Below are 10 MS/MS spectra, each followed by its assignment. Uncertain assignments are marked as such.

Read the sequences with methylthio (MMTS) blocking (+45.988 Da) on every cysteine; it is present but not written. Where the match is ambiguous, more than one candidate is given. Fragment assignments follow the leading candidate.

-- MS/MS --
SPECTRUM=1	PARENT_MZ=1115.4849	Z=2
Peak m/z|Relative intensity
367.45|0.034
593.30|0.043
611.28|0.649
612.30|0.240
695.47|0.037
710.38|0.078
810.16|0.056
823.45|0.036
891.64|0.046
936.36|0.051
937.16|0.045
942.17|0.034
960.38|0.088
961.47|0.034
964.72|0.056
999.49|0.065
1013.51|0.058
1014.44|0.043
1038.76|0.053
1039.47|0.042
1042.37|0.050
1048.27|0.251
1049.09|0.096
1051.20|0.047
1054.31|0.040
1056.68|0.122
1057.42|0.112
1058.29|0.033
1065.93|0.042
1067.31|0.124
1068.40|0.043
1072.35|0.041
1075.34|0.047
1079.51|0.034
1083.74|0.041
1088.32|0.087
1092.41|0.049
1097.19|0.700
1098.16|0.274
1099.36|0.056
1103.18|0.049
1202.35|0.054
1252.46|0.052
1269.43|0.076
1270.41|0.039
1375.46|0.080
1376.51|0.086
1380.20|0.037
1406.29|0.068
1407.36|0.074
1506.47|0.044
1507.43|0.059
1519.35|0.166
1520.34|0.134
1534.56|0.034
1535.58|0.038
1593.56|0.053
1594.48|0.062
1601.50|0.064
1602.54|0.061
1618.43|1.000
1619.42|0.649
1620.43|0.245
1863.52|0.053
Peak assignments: y5 at 611.28, y6 at 710.38, y7 at 823.45, y8 at 960.38, y9 at 1097.19, y11 at 1375.46, y12 at 1506.47, y13 at 1593.56, y15^2 at 936.36, y17^2 at 1057.42, b10 at 1269.43, b11 at 1406.29, b12 at 1519.35, b13 at 1618.43, y5-18 at 593.30, y9-18 at 1079.51, y17-18^2 at 1048.27, y5 iso1 at 612.30, y8 iso1 at 961.47, y9 iso1 at 1098.16, b10 iso1 at 1270.41, y11 iso1 at 1376.51, b11 iso1 at 1407.36, b12 iso1 at 1520.34, y13 iso1 at 1594.48, b13 iso1 at 1619.42
ID: DIEMFSMCEHHLVPFYGK as its M+1 isotope
Estimated confidence: 0.99
Also possible: none in contention

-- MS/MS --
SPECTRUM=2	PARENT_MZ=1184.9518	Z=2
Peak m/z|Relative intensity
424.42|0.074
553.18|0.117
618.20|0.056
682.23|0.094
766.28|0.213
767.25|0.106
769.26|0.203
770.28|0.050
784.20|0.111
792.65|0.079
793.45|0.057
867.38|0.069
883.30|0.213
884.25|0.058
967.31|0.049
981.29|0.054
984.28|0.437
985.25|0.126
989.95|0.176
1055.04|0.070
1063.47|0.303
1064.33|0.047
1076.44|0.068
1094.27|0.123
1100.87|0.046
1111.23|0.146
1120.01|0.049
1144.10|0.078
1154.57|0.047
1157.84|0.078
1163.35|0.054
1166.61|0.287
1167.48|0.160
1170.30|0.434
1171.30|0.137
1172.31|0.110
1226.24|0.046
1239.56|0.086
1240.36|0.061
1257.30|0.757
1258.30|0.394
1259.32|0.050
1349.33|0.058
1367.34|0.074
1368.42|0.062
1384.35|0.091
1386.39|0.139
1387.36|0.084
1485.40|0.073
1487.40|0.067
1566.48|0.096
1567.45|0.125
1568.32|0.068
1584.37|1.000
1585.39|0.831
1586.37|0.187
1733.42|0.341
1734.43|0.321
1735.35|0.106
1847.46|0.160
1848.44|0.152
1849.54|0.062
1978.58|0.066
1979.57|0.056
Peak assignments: y4 at 553.18, y5 at 682.23, y6 at 769.26, y7 at 883.30, y8 at 984.28, y9 at 1170.30, y10 at 1257.30, y11 at 1386.39, y12 at 1487.40, y13 at 1584.37, y13^2 at 792.65, y14 at 1733.42, y14^2 at 867.38, y15 at 1847.46, y16 at 1978.58, y16^2 at 989.95, y17^2 at 1063.47, y18^2 at 1120.01, b6 at 784.20, b9 at 1111.23, b11 at 1384.35, b12 at 1485.40, y8-17 at 967.31, y13-18 at 1566.48, y13-17 at 1567.45, b5-17 at 618.20, b6-18 at 766.28, b9-17 at 1094.27, b11-17 at 1367.34, y6 iso1 at 770.28, y7 iso1 at 884.25, y8 iso1 at 985.25, y9 iso1 at 1171.30, y10 iso1 at 1258.30, y11 iso1 at 1387.36, y13-17 iso1 at 1568.32, y13 iso1 at 1585.39, y14 iso1 at 1734.43, y15 iso1 at 1848.44, y16 iso1 at 1979.57
ID: ELFMNCPTESWTNSEECQK as its M+1 isotope
Estimated confidence: 0.90
Also possible: none in contention

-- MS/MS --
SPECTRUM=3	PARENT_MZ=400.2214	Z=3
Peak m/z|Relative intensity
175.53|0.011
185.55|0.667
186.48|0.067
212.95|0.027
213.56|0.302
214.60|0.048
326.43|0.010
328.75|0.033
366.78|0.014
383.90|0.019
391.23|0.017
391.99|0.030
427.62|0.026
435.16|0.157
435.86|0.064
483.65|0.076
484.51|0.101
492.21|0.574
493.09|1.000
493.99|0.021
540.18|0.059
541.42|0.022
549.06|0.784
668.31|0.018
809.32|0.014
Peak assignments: y7^2 at 435.16, y8^2 at 492.21, y9^2 at 549.06, b2 at 213.56, a2 at 185.55
ID: VIDSLQLHDR as its M+3 isotope
Estimated confidence: 0.99
Also possible: none in contention

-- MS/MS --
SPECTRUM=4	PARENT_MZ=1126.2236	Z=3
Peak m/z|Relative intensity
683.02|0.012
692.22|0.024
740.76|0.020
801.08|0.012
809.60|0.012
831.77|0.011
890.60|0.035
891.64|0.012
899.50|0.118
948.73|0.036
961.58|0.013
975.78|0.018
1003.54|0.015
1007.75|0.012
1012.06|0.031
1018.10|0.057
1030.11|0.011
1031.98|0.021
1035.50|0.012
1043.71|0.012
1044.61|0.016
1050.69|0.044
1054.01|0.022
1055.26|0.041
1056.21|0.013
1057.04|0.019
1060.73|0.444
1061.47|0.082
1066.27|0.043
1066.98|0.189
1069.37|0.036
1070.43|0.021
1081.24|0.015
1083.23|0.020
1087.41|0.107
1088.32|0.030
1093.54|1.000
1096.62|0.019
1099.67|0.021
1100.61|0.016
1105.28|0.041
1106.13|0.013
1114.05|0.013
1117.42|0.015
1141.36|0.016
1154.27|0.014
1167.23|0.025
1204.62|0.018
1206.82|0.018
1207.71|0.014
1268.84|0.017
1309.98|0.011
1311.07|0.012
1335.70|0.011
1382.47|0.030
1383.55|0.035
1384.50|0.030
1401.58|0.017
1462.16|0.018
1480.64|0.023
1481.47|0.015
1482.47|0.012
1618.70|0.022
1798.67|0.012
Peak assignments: y16^2 at 948.73, y19^2 at 1055.26, b14 at 1480.64, b17^2 at 890.60, b20^2 at 1061.47, b14 iso1 at 1481.47
ID: LSPDAKWQEVIAAAAVENIDLCAIHM[+15.9949]YTIK as its M+1 isotope
Estimated confidence: 0.25
Also possible: LSPDAKWQEVIAAAAVEN[+0.9840]IDLCAIHM[+15.9949]YTIK (0.15); SNRNSMSPSVGSTTSIENRETVSDLPIVSSPK (0.05)

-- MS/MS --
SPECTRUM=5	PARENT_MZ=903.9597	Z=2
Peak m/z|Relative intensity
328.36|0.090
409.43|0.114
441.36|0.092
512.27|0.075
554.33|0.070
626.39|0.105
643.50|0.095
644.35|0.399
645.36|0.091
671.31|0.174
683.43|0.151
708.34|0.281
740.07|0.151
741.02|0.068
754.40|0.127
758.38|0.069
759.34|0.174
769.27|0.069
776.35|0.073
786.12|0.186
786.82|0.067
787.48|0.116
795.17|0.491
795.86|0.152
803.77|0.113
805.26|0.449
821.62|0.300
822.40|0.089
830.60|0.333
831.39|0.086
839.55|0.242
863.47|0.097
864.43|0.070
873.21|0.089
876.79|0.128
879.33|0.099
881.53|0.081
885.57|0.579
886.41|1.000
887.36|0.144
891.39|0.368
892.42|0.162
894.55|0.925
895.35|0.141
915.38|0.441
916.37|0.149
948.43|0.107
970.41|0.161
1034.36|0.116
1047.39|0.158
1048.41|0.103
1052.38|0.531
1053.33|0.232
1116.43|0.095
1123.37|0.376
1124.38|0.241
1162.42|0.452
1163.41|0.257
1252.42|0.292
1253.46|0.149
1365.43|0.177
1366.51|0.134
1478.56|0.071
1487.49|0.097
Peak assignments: y6 at 644.35, y7 at 759.34, y9 at 915.38, y10 at 1052.38, y11 at 1123.37, y12 at 1252.42, y13 at 1365.43, y14 at 1478.56, y14^2 at 740.07, y15^2 at 803.77, b4 at 441.36, b5 at 554.33, b7 at 754.40, b8 at 891.39, b9 at 948.43, b10 at 1047.39, b11 at 1162.42, b14 at 1487.49, b16^2 at 830.60, y10-18 at 1034.36, b8-18 at 873.21, b6 or y13^2 at 683.43, b15^2 or y15-18^2 at 795.17, precursor-18^2 at 894.55, y6 iso1 at 645.36, b8 iso1 at 892.42, y9 iso1 at 916.37, b10 iso1 at 1048.41, y10 iso1 at 1053.33, y11 iso1 at 1124.38, b11 iso1 at 1163.41, y12 iso1 at 1253.46, y13 iso1 at 1366.51
ID: AQQILEAHGVDSTHTAK as its M+1 isotope
Estimated confidence: 0.99
Also possible: none in contention

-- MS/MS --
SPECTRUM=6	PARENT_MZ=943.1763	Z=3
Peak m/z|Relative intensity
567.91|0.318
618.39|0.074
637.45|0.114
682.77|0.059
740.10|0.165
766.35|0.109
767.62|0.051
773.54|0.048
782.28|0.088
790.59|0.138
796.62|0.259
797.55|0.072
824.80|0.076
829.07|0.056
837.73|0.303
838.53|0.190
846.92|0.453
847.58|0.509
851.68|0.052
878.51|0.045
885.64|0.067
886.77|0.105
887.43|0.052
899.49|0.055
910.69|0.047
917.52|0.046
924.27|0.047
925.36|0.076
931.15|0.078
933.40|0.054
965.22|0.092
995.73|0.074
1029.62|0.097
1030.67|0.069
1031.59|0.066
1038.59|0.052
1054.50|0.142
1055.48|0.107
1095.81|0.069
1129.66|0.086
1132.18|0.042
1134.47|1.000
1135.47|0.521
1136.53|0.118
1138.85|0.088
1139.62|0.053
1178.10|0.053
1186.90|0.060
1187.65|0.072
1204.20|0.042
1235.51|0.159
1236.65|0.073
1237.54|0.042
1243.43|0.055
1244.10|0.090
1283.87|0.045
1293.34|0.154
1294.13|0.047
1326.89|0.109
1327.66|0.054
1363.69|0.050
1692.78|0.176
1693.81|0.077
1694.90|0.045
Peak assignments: y5 at 637.45, y6 at 766.35, y10 at 1134.47, y10^2 at 567.91, y11 at 1235.51, y11^2 at 618.39, y17^2 at 965.22, y18^2 at 1029.62, y20^2 at 1129.66, y22^2 at 1244.10, y23^2 at 1293.34, b8 at 899.49, b12^2 at 682.77, b15^2 at 847.58, b22^2 at 1204.20, b9-17 at 1038.59, y16^2 or b16-18^2 at 886.77, y10 iso1 at 1135.47, y11 iso1 at 1236.65
ID: LQ[+0.9840]VLDSLERPVLDLTPVTAESEFVR
Estimated confidence: 0.50
Also possible: LQVLDSLERPVLDLTPVTAESEFVR as its M+1 isotope (0.35)

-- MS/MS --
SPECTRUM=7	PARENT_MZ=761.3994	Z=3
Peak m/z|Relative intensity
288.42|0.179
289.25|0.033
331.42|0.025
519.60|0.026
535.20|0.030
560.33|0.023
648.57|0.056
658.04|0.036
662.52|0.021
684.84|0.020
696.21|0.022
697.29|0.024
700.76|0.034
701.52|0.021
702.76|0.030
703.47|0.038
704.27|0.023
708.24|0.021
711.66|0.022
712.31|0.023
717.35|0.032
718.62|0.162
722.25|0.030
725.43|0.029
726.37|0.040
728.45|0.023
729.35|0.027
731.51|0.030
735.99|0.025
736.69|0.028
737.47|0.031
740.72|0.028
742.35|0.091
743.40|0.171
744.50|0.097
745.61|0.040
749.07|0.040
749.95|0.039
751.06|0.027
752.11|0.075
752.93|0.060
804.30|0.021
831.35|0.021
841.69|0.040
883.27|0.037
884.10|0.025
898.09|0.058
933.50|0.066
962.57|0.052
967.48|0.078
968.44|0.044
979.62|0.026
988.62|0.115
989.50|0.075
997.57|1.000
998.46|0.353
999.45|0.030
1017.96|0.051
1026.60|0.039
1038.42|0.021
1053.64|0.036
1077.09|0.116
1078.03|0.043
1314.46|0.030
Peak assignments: y2 at 288.42, y6 at 742.35, y8 at 967.48, y9 at 1038.42, y15^2 at 898.09, y16^2 at 962.57, y17^2 at 1026.60, y18^2 at 1077.09, y18^3 at 718.62, b6 at 729.35, b11^2 at 658.04, b17^2 at 997.57, b17-18^2 at 988.62
ID: KTQEIEQEKEAPKPELDLR as its M+1 isotope
Estimated confidence: 0.90
Also possible: none in contention

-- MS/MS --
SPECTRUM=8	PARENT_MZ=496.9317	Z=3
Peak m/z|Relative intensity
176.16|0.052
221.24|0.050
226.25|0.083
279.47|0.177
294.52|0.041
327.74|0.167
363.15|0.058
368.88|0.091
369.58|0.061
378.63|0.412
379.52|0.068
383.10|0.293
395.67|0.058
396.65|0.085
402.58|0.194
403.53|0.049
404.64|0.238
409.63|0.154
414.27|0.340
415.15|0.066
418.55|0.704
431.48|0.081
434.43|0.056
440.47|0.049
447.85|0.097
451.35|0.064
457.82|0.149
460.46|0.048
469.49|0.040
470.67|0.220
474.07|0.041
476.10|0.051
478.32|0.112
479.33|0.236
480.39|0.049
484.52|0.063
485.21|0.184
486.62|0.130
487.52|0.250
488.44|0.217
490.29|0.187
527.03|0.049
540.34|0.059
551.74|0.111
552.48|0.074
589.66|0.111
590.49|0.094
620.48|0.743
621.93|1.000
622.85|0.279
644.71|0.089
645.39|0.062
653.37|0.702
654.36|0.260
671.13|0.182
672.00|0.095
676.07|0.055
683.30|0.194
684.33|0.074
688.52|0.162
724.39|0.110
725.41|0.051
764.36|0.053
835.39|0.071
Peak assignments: y5 at 653.37, y6 at 724.39, y7^2 at 431.48, y9^2 at 551.74, y10^2 at 620.48, y10^3 at 414.27, y11^2 at 671.13, b6 at 764.36, b6^2 at 383.10, b7 at 835.39, b7^2 at 418.55, b7^3 at 279.47, b9^2 at 540.34, b10^2 at 589.66, b8-18^2 at 457.82, a2 at 221.24, y11^3 or b11^3 at 447.85, y5 iso1 at 654.36, y6 iso1 at 725.41
ID: FTHLQHAPFVYK as its M+1 isotope
Estimated confidence: 0.99
Also possible: none in contention

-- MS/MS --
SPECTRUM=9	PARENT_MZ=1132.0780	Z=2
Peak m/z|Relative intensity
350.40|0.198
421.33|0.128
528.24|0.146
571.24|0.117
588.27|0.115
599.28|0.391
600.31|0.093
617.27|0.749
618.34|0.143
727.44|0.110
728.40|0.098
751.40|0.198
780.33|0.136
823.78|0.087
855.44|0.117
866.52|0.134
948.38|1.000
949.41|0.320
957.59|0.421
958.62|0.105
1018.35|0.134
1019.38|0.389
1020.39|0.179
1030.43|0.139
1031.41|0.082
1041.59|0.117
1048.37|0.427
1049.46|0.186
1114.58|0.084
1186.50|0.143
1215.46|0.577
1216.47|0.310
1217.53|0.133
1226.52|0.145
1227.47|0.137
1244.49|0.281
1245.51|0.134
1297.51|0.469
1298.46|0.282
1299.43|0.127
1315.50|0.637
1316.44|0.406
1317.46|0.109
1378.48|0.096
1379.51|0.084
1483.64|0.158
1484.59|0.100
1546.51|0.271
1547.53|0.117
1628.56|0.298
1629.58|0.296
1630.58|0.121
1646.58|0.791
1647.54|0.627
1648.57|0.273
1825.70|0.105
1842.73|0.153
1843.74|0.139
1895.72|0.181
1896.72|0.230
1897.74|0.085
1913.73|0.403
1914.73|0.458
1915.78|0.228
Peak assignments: y6 at 617.27, y7 at 780.33, y9 at 948.38, y10 at 1019.38, y12 at 1215.46, y13 at 1378.48, y15 at 1546.51, b10 at 1048.37, b12 at 1244.49, b13 at 1315.50, b15 at 1483.64, b16 at 1646.58, b16^2 at 823.78, b18 at 1842.73, b19 at 1913.73, b19^2 at 957.59, b21^2 at 1041.59, y6-18 at 599.28, b6-18 at 571.24, b10-18 at 1030.43, b12-18 at 1226.52, b13-18 at 1297.51, b18-17 at 1825.70, b19-17 at 1896.72, y6-18 iso1 at 600.31, y6 iso1 at 618.34, y9 iso1 at 949.41, b10 iso1 at 1049.46, y12 iso1 at 1216.47, b12 iso1 at 1245.51, b13 iso1 at 1316.44, y13 iso1 at 1379.51, b15 iso1 at 1484.59, y15 iso1 at 1547.53, b16 iso1 at 1647.54, b18 iso1 at 1843.74, b19-17 iso1 at 1897.74, b19 iso1 at 1914.73
ID: EPAYGAKPAYPVAPAYPVAPAY
Estimated confidence: 0.90
Also possible: none in contention
Specificity: one end was not made by the enzyme

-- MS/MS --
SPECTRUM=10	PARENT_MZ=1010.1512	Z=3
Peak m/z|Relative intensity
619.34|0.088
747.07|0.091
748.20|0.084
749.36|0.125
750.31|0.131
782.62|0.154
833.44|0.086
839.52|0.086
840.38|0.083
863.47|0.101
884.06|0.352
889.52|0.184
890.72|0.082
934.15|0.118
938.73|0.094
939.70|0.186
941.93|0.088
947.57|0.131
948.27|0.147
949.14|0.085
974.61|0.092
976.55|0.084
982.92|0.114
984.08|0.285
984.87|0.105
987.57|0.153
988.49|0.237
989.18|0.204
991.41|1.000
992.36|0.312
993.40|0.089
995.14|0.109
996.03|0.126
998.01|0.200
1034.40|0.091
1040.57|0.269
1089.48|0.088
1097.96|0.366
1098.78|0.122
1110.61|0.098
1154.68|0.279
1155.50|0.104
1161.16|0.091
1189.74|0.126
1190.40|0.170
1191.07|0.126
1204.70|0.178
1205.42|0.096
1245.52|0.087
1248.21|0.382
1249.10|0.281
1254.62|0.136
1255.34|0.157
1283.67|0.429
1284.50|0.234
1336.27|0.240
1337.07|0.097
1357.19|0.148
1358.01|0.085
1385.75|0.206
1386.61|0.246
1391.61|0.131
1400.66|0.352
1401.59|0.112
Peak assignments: y15^2 at 782.62, y17^2 at 889.52, y21^2 at 1110.61, y22^2 at 1161.16, y23^2 at 1204.70, y24^2 at 1248.21, y25^2 at 1283.67, y26^2 at 1357.19, y27^2 at 1385.75, b7 at 619.34
ID: NAAGFASSTTELVVDAPLSEHGSDITGHSR as its M+2 isotope
Estimated confidence: 0.75
Also possible: N[+0.9840]AAGFASSTTELVVDAPLSEHGSDITGHSR as its M+1 isotope (0.15)
The extra dalton could be deamidation or an isotope peak.

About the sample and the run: Organism(s): Bemisia tabaci. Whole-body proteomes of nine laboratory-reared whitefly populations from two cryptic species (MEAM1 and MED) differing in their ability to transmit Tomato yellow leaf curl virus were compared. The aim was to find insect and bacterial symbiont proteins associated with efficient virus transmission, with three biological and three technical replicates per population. The sample: material: whole adult insects; medium: cotton seedlings. enzyme=trypsin. MS/MS acquired on LTQ Orbitrap Velos. Fragment masses are of low resolution, good to about 0.5 m/z.